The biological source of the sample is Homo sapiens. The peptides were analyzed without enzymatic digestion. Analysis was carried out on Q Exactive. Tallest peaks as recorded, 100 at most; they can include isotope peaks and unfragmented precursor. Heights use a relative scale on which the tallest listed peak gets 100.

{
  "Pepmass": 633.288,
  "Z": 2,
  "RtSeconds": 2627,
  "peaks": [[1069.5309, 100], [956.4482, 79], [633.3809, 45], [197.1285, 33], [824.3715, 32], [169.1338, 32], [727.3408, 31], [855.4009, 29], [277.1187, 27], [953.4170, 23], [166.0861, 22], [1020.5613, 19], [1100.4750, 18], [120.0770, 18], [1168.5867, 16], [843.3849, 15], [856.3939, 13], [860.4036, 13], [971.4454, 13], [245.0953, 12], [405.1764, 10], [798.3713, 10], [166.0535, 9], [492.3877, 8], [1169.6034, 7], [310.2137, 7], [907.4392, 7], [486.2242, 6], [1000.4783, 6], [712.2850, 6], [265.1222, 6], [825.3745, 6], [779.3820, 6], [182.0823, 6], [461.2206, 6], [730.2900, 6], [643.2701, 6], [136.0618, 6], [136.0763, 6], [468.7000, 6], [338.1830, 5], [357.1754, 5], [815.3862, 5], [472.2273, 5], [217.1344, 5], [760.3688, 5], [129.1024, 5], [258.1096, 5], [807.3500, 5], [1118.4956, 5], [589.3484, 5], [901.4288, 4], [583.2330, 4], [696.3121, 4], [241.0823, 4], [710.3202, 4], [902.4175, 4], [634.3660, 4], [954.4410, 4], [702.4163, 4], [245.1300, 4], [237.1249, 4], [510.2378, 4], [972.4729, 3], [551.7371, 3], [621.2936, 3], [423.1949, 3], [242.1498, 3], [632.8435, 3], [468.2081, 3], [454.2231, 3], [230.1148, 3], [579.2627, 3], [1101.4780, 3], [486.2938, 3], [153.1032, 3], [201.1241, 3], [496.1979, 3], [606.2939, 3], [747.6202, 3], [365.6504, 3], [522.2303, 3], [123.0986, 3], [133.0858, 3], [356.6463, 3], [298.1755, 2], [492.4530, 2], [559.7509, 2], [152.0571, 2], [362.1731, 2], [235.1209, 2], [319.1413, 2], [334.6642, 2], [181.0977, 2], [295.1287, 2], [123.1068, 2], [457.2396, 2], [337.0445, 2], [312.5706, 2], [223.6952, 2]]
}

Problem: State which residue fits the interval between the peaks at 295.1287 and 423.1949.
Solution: They sit 128.0662 apart, and that matches glutamine (Q) (residue mass 128.0586).

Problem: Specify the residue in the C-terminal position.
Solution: Phenylalanine (F)

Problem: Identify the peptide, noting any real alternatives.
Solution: FPM(+15.99)NHSLQEF
Probability: 99%

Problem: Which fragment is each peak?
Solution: [(166.0861, "y1"), (217.1344, "a2"), (245.1300, "b2"), (277.1187, "y2-H2O"), (295.1287, "y2"), (338.1830, "int HSL"), (356.6463, "b6-H2O(2+)"), (365.6504, "b6(2+)"), (405.1764, "y3-H2O"), (423.1949, "y3"), (486.2242, "b8(2+)"), (496.1979, "int PM(+15.99)NH"), (559.7509, "y9(2+)"), (583.2330, "int PM(+15.99)NHS"), (643.2701, "b5"), (696.3121, "int PM(+15.99)NHSL"), (712.2850, "b6-H2O"), (730.2900, "b6"), (760.3688, "y6"), (779.3820, "b7-CH4SO"), (815.3862, "a7"), (843.3849, "b7"), (856.3939, "y7-H2O"), (907.4392, "b8-CH4SO"), (953.4170, "b8-H2O"), (971.4454, "b8"), (1100.4750, "b9"), (1101.4780, "b9+i"), (1118.4956, "y9")]